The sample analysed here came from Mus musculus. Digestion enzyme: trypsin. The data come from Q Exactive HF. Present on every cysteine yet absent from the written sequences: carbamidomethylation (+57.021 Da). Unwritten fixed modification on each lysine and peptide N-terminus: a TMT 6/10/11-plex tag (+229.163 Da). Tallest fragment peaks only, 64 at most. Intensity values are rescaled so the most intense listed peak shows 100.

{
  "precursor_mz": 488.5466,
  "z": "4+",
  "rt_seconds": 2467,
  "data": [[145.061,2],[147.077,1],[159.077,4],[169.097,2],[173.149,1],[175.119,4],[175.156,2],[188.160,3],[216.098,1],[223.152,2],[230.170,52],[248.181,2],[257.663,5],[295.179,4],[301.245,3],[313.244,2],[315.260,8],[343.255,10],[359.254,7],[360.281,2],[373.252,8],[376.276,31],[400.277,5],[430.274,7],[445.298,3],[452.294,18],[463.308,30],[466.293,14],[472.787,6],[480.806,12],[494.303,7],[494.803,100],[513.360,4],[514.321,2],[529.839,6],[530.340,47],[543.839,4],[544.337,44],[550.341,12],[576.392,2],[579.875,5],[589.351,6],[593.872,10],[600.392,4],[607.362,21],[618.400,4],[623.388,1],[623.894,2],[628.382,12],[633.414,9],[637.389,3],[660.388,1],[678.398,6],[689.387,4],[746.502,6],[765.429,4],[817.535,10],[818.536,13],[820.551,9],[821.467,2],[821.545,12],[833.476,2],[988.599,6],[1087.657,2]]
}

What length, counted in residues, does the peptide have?
13 residues.

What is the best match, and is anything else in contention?
1. KGTWGVVSAGSSK	secure, 99%

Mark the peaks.
int GS 145.061, int GT 159.077, int SAG 216.098, y2-H2O²⁺ 223.152, cleaved tag 230.170, y4-H2O²⁺ 295.179, b3²⁺ 373.252, y1 376.276, y2-H2O 445.298, y2 463.308, b4²⁺ 466.293, b5²⁺ 494.803, b6²⁺ 544.337, y3 550.341, y4-H2O 589.351, b7²⁺ 593.872, y4 607.362, b8-H2O²⁺ 628.382, b8²⁺ 637.389, y5-H2O 660.388, y5 678.398, y6 765.429, b5 988.599

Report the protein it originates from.
Titin (Ttn, A2ASS6), residues 19437 to 19449.

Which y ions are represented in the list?
y1, y2, y3, y4, y5 and y6.

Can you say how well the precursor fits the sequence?
The calculated value is m/z 488.5450, and the resulting error is +3.4 ppm.